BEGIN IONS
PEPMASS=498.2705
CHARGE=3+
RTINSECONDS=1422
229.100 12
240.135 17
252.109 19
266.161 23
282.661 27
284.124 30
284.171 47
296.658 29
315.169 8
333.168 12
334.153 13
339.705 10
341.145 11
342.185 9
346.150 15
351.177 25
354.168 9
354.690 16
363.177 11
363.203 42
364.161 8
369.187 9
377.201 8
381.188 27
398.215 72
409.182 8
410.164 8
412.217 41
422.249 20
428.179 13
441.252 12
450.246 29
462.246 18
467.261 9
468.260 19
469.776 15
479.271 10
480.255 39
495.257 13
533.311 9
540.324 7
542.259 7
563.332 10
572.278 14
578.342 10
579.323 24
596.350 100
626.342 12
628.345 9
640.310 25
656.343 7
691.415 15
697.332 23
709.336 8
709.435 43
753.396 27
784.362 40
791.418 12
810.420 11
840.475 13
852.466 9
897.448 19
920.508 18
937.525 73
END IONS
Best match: SGPGEKPMIVVNHK
Reliability: very high
Close rivals: n/a
Error: +1.9 ppm | Intensity explained: 62% | Bond coverage: 8 of 13 | Observed mass: 1491.790 Da | Residues whose order the peaks leave open: S1-P3, G4-E5, H13-K14
Peaks accounted for:
* 284.171 = y2+
* 398.215 = y3+
* 596.350 = y5+
* 709.435 = y6+
* 840.475 = y7+
* 937.525 = y8+
* 533.311 = y9++
* 626.342 = y11++
* 428.179 = b5+
* 784.362 = b8+
* 897.448 = b9+
* 266.161 = y2-H2O+
* 381.188 = y3-NH3+
* 479.271 = y4-H2O+
* 480.255 = y4-NH3+
* 579.323 = y5-NH3+
* 920.508 = y8-NH3+
* 410.164 = b5-H2O+
* 229.100 = int. PM
* 252.109 = int. NH
* 284.124 = int. PGE
* 341.145 = int. GPGE
* 342.185 = int. PMI
* 351.177 = int. VNH
* 412.217 = int. PGEK
* 441.252 = int. PMIV
* 450.246 = int. VVNH
* 540.324 = int. PMIVV
* 640.310 = int. PGEKPM

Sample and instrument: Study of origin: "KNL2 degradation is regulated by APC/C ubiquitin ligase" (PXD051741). The sample originates from Arabidopsis thaliana. The sample: extract: IgG bead affinity purification, in-gel tryptic digest. Digestion: trypsin. Instrument used: maXis.